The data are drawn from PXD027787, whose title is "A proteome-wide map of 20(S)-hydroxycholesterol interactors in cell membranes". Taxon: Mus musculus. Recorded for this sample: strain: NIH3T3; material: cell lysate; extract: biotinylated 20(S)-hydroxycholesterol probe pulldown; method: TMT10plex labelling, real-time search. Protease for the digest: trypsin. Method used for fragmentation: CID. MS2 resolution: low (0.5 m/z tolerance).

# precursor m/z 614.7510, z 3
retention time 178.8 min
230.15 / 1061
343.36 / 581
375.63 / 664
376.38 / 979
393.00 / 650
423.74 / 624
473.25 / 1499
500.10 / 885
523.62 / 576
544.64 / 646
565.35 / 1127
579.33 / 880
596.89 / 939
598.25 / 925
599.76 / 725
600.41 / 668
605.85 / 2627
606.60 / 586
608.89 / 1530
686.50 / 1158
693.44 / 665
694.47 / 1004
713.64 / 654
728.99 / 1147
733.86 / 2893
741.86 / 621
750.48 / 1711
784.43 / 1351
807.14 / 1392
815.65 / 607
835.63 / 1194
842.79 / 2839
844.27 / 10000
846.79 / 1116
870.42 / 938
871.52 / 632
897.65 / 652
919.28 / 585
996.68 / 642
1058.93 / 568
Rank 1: (tmt)-LQELALVLK(tmt)K(tmt)
Estimated confidence: secure
Modified residues: a TMT 6/10/11-plex tag on the N-terminus, a TMT 6/10/11-plex tag on K9 and a TMT 6/10/11-plex tag on K10
Formula: C78[13C]12H159N16[15N]3O20
Calculated monoisotopic mass: 1841.2322 Da
Precursor mass error: -0.6 ppm
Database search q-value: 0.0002
Protein match: Transmembrane protein 120A (Tmem120a, Q8C1E7)
Protein positions: 58-67
Organism: Mus musculus
Interpreted peaks: y1 376.38; y3 846.79; y5 1058.93; y6++ 565.35; y8++ 686.50; y9++ 750.48; b1 343.36; b3 600.41; b4 713.64; b5 784.43; b5++ 393.00; b6 897.65; b7 996.68; y2 or b9++ 733.86; prec-H2O+++ 608.89